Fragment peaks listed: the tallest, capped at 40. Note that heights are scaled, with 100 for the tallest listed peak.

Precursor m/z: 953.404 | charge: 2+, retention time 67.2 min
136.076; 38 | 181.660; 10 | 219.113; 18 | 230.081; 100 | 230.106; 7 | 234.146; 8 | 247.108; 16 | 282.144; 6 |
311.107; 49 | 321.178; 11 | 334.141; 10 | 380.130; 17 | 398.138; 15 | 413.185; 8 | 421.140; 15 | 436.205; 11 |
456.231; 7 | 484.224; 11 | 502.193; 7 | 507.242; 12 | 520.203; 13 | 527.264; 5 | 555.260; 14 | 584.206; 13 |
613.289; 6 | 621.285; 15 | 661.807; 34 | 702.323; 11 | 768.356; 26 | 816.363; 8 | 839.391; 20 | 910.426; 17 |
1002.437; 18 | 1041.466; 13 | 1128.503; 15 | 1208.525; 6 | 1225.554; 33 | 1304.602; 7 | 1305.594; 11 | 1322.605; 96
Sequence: YM[+15.9949]SADPPSMAAFNADSSK
Match probability: 99%
Theoretical neutral mass: 1904.7921 Da
Cleavages seen: 14 of 17
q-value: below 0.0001
Source protein: Uncharacterized protein Rv2576c (Rv2576c, P9WL83)
Protein positions: 68-85
Explained peaks:
- 136.08: imm Y
- 219.11: internal AF
- 234.15: y2
- 247.11: b2-CH4SO
- 282.14: internal PPS
- 311.11: b2
- 321.18: y3
- 334.14: b3-CH4SO
- 380.13: b3-H2O
- 398.14: b3
- 413.19: internal PPSM
- 421.14: internal M[+15.9949]SAD
- 436.21: y4
- 484.22: internal PPSMA
- 507.24: y5
- 520.20: b5-CH4SO
- 555.26: internal PPSMAA
- 584.21: b5
- 621.29: y6
- 661.81: y13 2+
- 768.36: y7
- 839.39: y8
- 910.43: y9
- 1041.47: y10
- 1128.50: y11
- 1208.53: y12-NH3
- 1225.55: y12
- 1304.60: y13-H2O
- 1305.59: y13-NH3
- 1322.61: y13

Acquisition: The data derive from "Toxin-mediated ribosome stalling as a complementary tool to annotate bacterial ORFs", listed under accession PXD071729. The specimen is from Mycobacterium tuberculosis H37Rv. Proteolysis was carried out with trypsin. Measurements were performed with Orbitrap Eclipse as the instrument.